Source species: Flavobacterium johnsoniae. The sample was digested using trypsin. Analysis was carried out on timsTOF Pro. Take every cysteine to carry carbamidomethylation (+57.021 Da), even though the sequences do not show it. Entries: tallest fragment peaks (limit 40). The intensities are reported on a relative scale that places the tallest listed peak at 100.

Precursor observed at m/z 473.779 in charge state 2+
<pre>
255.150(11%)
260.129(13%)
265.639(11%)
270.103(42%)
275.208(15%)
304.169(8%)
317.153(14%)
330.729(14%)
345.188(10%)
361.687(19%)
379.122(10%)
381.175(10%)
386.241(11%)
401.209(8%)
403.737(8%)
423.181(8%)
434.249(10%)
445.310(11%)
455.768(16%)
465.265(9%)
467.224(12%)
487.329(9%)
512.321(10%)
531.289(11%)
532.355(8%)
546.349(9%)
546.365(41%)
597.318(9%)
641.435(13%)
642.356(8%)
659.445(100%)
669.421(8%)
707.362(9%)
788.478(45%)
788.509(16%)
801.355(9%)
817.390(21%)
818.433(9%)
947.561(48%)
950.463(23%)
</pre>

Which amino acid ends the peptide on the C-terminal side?
The residue is lysine (K).

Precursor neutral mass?
By the relation M = (m/z − 1.00728) × 2, M is 945.543 Da.

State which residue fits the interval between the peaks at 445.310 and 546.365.
The two peaks differ by 101.055; this matches threonine (T), residue mass 101.048.

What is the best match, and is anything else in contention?
  GTELTGIKK, 99%

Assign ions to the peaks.
  275.208 y2+
  445.310 y4+
  546.365 y5+
  659.445 y6+
  788.478 y7+
  401.209 b4+
  641.435 y6-H2O+
  386.241 y7-NH3++
  260.129 a3+
  465.265 precursor-NH3++

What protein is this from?
AMP-dependent synthetase and ligase (Fjoh_4728, A5FAN8), residues 282 to 290.

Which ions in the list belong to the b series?
b4.